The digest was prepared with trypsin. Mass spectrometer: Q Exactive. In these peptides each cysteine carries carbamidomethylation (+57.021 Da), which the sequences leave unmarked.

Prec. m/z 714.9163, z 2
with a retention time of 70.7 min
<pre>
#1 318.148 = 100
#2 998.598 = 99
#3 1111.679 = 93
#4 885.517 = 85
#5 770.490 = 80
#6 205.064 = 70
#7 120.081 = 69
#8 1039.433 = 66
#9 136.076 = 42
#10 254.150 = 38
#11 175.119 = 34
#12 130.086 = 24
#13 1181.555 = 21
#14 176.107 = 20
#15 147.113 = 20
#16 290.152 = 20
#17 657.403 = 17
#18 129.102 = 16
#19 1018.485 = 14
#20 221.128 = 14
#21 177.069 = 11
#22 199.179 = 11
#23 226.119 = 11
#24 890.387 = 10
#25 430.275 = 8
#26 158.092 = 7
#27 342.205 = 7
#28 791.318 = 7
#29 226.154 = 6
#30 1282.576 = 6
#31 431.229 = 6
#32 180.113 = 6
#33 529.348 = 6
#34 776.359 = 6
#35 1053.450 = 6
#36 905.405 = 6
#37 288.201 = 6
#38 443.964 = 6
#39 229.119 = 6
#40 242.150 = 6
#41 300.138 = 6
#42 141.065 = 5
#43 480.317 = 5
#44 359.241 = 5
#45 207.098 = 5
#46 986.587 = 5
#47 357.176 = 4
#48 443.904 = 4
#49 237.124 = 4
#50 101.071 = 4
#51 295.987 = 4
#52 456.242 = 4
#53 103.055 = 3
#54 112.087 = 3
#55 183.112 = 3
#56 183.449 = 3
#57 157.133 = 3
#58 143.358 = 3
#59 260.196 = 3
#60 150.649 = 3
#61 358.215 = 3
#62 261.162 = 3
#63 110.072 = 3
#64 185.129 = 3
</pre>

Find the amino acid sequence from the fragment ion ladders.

The precursor's neutral mass is 1427.818 Da, given m/z 714.9163 and charge 2+.

For the y series, read from the C-terminus and start from water plus a proton (19.018):
y1 175.119: +156.101 = R
y2 288.201: +113.082 = L/I
y3 359.241: +71.040 = A
y4 430.275: +71.034 = A
y5 529.348: +99.073 = V
y6 657.403: +128.055 = Q
y7 770.490: +113.087 = L/I
y8 885.517: +115.027 = D
y9 998.598: +113.081 = L/I
y10 1111.679: +113.081 = L/I
Remainder from the last y ion to MH+: 317.15 = an unresolved gap

b ladder, starting at 1.007 for a proton, read from the N-terminus:
b2 205.064: +204.057 = a gap, perhaps G + M(+15.99)
b3 318.148: +113.084 = L/I
b4 431.229: +113.081 = L/I

These singly charged ions give only part of the sequence: <204.057>LLLDLQVAALR. Mass does not tell L from I, so L stands for either.

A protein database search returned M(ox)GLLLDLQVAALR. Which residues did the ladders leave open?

- M(ox)G: calculated 204.057, observed 204.057
The peptide's calculated mass is 1427.817 Da.

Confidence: secure, 99%
Fragment annotation: 101.071 imm Q; 112.087 imm R-17; 141.065 b2-64; 157.133 internal AL-28; 158.092 y1-17; 175.119 y1; 177.069 a2; 185.129 internal AL; 205.064 b2; 229.119 internal LD; 242.150 internal LQ; 254.150 b3-64; 288.201 y2; 290.152 a3; 300.138 b3-18; 318.148 b3; 342.205 internal LLD; 357.176 internal DLQ; 359.241 y3; 430.275 y4; 431.229 b4; 456.242 internal DLQV; 480.317 b5-64; 529.348 y5; 657.403 y6; 770.490 y7; 885.517 y8; 998.598 y9; 1111.679 y10